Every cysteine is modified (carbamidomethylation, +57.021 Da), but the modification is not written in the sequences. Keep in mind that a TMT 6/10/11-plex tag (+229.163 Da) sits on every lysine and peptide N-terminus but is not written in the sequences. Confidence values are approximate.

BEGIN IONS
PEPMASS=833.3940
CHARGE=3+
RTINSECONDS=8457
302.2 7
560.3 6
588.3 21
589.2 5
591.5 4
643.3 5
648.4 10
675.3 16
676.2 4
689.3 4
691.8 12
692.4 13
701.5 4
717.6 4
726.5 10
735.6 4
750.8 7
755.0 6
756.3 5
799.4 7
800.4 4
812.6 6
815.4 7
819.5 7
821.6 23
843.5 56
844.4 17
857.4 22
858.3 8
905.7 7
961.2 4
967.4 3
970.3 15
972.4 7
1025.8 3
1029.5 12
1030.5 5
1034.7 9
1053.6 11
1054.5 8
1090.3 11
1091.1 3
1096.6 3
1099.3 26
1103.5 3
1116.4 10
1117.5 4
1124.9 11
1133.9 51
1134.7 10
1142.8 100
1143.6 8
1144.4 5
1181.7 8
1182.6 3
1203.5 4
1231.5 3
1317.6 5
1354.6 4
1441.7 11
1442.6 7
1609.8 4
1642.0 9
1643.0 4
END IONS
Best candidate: ETQSPAPLQNSSGDPAEEESPV
Conf.: confident, 99%
Competing matches: -
Mods: only the fixed ones; Molecular formula: C101[13C]4H165N26[15N]O43; Monoisotopic mass: 2497.1659 Da; Precursor mass error: -2.3 ppm; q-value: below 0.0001; Protein: Monocarboxylate transporter 1 (Slc16a1, P53987); Location: 473-494; Species: Rattus norvegicus
Interpreted peaks:
- 302.2: y3 +SPV
- 560.3: y5 +EE
- 689.3: y6 +E
- 857.4: y8 +PA
- 972.4: y9 +D
- 1029.5: y10 +G
- 1116.4: y11 +S
- 1203.5: y12 +S
- 1317.6: y13 +N
- 588.3: b3 +ETQ
- 675.3: b4 +S
- 843.5: b6 +PA
- 1053.6: b8 +PL
- 1181.7: b9 +Q
- 648.4: b10++ +N
- 691.8: b11++ +S
- 735.6: b12++ +S
- 1642.0: b14 +GD
- 821.6: b14++
- 970.3: b17++ +PAE
- 1034.7: b18++ +E
- 1099.3: b19++ +E
- 1142.8: b20++ +S
- 726.5: b12-H2O++
- 755.0: b13-H2O++
- 812.6: b14-H2O++
- 1090.3: b19-H2O++
- 1133.9: b20-H2O++
- 815.4: a6
- 589.2: b3 13C
- 676.2: b4 13C
- 844.4: b6 13C
- 858.3: y8 13C
- 1030.5: y10 13C
- 1054.5: b8 13C
- 1117.5: y11 13C
- 1182.6: b9 13C
- 1643.0: b14 13C

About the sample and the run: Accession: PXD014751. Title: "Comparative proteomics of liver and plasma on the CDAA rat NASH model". Source organism: Rattus norvegicus. Experimental condition: strain: Han Wistar (RjHan:WI); time: 12 weeks on diet; diet: CDAA and CSAA animals mixed in one TMT plex. Peptides were produced with trypsin as the protease. MS instrument: Orbitrap Fusion Lumos | fragmentation: CID. Fragment m/z values are accurate only to about 0.5.